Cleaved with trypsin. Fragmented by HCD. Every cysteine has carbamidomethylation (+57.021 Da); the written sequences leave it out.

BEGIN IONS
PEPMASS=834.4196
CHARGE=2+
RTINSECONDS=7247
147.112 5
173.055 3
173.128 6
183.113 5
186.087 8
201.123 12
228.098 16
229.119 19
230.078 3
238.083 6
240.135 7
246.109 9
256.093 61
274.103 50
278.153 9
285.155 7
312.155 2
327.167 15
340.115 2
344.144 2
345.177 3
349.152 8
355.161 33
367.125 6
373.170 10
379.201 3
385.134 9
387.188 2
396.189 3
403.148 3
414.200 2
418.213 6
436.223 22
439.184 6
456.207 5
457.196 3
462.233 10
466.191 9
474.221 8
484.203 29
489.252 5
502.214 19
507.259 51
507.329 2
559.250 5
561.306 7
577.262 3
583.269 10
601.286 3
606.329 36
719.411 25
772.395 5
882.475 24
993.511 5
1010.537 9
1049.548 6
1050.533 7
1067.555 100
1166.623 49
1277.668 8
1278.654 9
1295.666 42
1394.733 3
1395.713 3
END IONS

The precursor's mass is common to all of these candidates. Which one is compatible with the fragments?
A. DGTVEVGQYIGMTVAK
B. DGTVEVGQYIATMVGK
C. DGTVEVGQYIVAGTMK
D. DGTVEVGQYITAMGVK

Answer: C, DGTVEVGQYIVAGTMK. b and y ions that find a matching peak: 14 for A, 14 for B, 18 for C and 14 for D.

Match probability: 0.99
Labelled peaks:
| m/z | ion |
|---|---|
| 147.11 | y1 |
| 173.06 | b2 |
| 173.13 | internal TV-CO |
| 183.11 | internal TV-H2O |
| 186.09 | internal GQ |
| 201.12 | internal TV |
| 229.12 | internal VE |
| 246.11 | a3 |
| 256.09 | b3-H2O |
| 274.10 | b3 |
| 278.15 | y2 |
| 285.16 | internal VGQ |
| 345.18 | a4 |
| 349.15 | internal GQY |
| 355.16 | b4-H2O |
| 373.17 | b4 |
| 379.20 | y3 |
| 387.19 | internal GTVE |
| 414.20 | internal EVGQ |
| 418.21 | y4-H2O |
| 436.22 | y4 |
| 462.23 | internal GQYI |
| 474.22 | a5 |
| 484.20 | b5-H2O |
| 489.25 | y5-H2O |
| 502.21 | b5 |
| 507.26 | y5 |
| 583.27 | b6-H2O |
| 601.29 | b6 |
| 606.33 | y6 |
| 719.41 | y7 |
| 882.48 | y8 |
| 993.51 | y9-NH3 |
| 1010.54 | y9 |
| 1049.55 | y10-H2O |
| 1050.53 | y10-NH3 |
| 1067.56 | y10 |
| 1166.62 | y11 |
| 1295.67 | y12 |
| 1394.73 | y13 |